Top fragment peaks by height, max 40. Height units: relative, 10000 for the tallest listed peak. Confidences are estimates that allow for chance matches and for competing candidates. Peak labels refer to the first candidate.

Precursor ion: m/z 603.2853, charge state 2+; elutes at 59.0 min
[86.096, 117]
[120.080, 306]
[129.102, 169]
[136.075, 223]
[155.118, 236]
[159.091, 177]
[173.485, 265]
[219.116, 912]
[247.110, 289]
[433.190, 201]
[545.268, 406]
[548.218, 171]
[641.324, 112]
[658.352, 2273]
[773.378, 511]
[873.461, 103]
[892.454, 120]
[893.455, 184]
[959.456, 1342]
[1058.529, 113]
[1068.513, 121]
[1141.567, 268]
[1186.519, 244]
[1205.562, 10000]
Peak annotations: {"86.096": "imm(L/I)", "159.091": "imm(W)", "219.116": "a2+", "247.110": "b2+", "433.190": "b3+", "548.218": "b4+", "641.324": "y6-NH3+", "658.352": "y6+", "773.378": "y7+", "959.456": "y8+", "1058.529": "y9+", "1205.562": "precursor+"}
Leading candidate: M[+15.9949]VWDPSGERL
Confidence: high, 90%
Formula: C52H80N14O17S; Calculated mass: 1204.5547 Da; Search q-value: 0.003; From protein: Aladin (AAAS, Q9NRG9); Neutral mass: 1204.556 Da; Order not fixed by the main ion series: P5-L10

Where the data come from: Sample source (organism): Homo sapiens. The sample: run type: fraction series; strain: SK-N-MC expressing HLA-A*02:01; material: cells; health: Ewing sarcoma; treatment: untreated; extract: HLA class I peptides (bb7.2 immunoprecipitation); fraction: 3. Digestion protocol: none (no protease). Source instrument: Orbitrap Fusion.